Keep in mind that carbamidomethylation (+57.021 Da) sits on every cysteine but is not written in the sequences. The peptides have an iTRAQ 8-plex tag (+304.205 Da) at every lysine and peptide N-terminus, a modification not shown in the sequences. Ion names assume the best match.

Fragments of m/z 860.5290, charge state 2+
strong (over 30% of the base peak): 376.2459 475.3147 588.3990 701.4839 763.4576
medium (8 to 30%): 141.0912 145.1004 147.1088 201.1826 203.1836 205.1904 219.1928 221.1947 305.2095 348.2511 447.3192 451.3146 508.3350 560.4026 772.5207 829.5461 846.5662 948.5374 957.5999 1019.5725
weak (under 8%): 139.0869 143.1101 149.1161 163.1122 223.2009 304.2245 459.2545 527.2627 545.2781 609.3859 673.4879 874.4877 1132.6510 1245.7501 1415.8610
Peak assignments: 451.3146 [y1 +K] | 508.3350 [y2 +G] | 609.3859 [y3 +T] | 763.4576 [y5 +PG] | 948.5374 [y7 +GQ] | 1019.5725 [y8 +A] | 1132.6510 [y9 +I] | 1245.7501 [y10 +L] | 376.2459 [b1 +A] | 475.3147 [b2 +V] | 588.3990 [b3 +L] | 701.4839 [b4 +I] | 772.5207 [b5 +A] | 829.5461 [b6 +G] | 957.5999 [b7 +Q] | 874.4877 [y6-NH3] | 348.2511 [a1] | 447.3192 [a2] | 560.4026 [a3] | 673.4879 [a4] | 305.2095 [tag ion]
First choice: AVLIAGQPGTGK, high
Mods: only the fixed ones
Chemical formula: C63[13C]14H134N20[15N]2O21
Monoisotopic mass: 1719.0504 Da
Mass error: -4.1 ppm
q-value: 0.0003
Protein match: RuvB-like helicase (RUVBL2, A0A8C2XW35)
Taxon: Capra hircus
Residues whose order the peaks leave open: P8-G9

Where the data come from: The sample is from Capra hircus. Conditions of this sample: strain: Anhui white goat; material: ovary; itraq mix: prepubertal and pubertal ovaries. Digested with trypsin. Data were collected on Q Exactive HF.